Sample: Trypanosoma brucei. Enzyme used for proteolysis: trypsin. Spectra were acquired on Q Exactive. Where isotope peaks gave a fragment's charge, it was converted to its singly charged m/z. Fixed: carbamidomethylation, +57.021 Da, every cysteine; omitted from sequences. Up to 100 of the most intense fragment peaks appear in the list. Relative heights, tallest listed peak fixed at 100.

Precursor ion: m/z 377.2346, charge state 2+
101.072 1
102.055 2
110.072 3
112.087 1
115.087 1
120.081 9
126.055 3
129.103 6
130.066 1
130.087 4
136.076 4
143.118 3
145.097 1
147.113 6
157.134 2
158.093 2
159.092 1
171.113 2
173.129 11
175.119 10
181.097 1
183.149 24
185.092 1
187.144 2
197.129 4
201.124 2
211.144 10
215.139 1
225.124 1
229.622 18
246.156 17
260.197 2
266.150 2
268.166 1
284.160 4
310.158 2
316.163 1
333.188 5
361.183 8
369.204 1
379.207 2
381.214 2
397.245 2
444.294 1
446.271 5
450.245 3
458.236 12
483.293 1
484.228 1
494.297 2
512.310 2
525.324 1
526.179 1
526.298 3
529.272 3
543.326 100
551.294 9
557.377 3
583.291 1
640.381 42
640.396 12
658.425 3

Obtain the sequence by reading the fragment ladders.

The precursor at m/z 377.2346, charge 2+, has a neutral mass of 752.455 Da.

y-ion series, C-terminus onward, starting at 19.018 (water plus a proton):
y1 175.119: +156.101 = R
y3 333.188: +158.069 = maybe A + S, or G + T; order not shown
y4 446.271: +113.083 = L/I
y5 543.326: +97.055 = P
y6 640.381: +97.055 = P
Final y -> MH+: 113.08 = L/I

From these steps alone: LPPL(158.069 Da)R. I and L are not distinguished.

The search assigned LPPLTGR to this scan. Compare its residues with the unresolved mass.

Gap 158.069 -> TG (158.069)
Total: 752.454 Da calculated, 752.455 Da from the precursor.

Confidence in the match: 99%
Fragment ions: 112.087 is R-NH3 immonium | 158.093 is y1-NH3 | 175.119 is y1 | 183.149 is a2 | 187.144 is internal LT-CO | 197.129 is internal LT-H2O | 211.144 is b2 | 215.139 is internal LT | 316.163 is y3-NH3 | 333.188 is y3 | 446.271 is y4 | 526.298 is y5-NH3 | 543.326 is y5 | 640.381 is y6